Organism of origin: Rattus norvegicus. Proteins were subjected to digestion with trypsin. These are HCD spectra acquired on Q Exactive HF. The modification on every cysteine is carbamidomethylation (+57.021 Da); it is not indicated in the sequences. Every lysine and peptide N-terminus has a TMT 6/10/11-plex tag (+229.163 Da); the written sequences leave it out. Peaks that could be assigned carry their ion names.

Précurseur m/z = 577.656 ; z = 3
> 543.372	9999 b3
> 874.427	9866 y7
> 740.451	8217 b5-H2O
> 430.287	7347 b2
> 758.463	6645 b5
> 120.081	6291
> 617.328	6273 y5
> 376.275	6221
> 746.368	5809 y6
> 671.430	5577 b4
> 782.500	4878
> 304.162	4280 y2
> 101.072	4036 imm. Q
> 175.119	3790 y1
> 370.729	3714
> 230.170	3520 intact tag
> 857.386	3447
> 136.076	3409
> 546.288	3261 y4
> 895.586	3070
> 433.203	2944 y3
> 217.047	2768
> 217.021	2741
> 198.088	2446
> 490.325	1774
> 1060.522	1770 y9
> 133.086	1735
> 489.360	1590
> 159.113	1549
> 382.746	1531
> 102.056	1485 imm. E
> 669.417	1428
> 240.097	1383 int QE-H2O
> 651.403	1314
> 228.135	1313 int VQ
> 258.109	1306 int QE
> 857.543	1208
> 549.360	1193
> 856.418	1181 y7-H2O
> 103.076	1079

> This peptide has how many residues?
Number of residues: 13.

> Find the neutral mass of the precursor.
The value is 1729.946 Da, the product of (m/z − 1.00728) and 3.

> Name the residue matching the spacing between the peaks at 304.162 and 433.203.
A residue mass of 129.043, that of glutamate (E), matches the observed gap of 129.041.

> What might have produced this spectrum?
SLLQSVQEALEER (confidence 99%)